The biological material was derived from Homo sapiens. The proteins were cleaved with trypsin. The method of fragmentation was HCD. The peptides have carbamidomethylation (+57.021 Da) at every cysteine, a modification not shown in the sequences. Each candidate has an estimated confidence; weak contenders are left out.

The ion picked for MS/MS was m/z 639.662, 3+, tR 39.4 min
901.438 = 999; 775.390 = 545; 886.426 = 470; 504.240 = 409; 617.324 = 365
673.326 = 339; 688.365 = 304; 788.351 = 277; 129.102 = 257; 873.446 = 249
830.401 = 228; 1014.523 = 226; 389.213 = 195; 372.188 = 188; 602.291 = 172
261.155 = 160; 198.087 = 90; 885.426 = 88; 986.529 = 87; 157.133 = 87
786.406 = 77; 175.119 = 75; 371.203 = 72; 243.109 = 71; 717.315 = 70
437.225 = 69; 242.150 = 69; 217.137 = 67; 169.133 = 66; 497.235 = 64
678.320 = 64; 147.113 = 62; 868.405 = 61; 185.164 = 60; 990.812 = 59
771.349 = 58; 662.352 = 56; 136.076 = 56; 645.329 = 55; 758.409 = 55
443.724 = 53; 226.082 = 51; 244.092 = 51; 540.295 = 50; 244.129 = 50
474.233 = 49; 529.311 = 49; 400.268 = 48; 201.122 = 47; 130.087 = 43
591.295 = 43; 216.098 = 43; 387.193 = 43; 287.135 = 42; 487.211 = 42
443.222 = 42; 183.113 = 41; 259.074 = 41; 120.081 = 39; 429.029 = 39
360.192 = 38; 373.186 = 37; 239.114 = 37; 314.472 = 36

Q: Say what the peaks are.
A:
129.102: y1-H2O+
130.087: y1-NH3+
147.113: y1+
198.087: internal SQ-H2O
201.122: a2+
216.098: internal SQ
242.150: internal IQ
243.109: internal QN
244.092: internal DQ
244.129: y2-NH3+
261.155: y2+
287.135: internal SQA
371.203: y3-H2O+
372.188: y3-NH3+
389.213: y3+
443.222: y8-H2O++
443.724: y8-NH3++
487.211: y4-NH3+
504.240: y4+
617.324: y5+
688.365: y6+
775.390: y7+
830.401: b7+
885.426: y8-H2O+
886.426: y8-NH3+
901.438: b8+
1014.523: b9+

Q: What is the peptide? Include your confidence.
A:
* (+42.01)-VSEKESQAIQSALDQNK | good